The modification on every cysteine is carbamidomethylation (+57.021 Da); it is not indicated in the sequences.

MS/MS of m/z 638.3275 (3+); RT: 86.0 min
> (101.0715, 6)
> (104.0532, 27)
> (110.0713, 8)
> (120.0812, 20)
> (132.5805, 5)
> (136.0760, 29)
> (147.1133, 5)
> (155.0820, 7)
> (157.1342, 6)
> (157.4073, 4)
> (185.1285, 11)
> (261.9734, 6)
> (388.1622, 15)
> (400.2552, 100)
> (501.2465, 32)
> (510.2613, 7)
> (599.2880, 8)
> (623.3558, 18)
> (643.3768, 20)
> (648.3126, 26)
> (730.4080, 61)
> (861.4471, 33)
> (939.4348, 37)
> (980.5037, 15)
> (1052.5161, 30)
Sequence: SYHIFYQIMSGSVPGVK [very high, 99%]
Modifications: none
Molecular formula: C89H133N21O24S
Calculated monoisotopic mass: 1911.9553 Da
Error: +2.8 ppm
Explained intensity: 85%
Bonds covered: 9 of 16
Precursor neutral mass: 1911.961 Da
Peak annotations: imm. Q at 101.0715 | imm. M at 104.0532 | imm. H at 110.0713 | imm. F at 120.0812 | imm. Y at 136.0760 | y1 at 147.1133 | int(PG) at 155.0820 | b3 at 388.1622 | y4 at 400.2552 | b4 at 501.2465 | y7 at 643.3768 | b5 at 648.3126 | y8 at 730.4080 | y9 at 861.4471 | b7 at 939.4348 | b8 at 1052.5161

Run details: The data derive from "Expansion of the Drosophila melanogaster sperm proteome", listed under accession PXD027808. The sample is from Drosophila melanogaster. Sperm in LDS buffer with reducing agent, 1D SDS-PAGE, in-gel trypsin digestion; nano C18 EASY-spray column, 120 min acetonitrile gradient; Q Exactive, data-dependent Top 20 MS/MS. Recorded for this sample: strain: w1118; material: sperm from seminal vesicles; time: 7 days old; medium: cornmeal medium. The sample was digested using trypsin. The measurements were made on Q Exactive.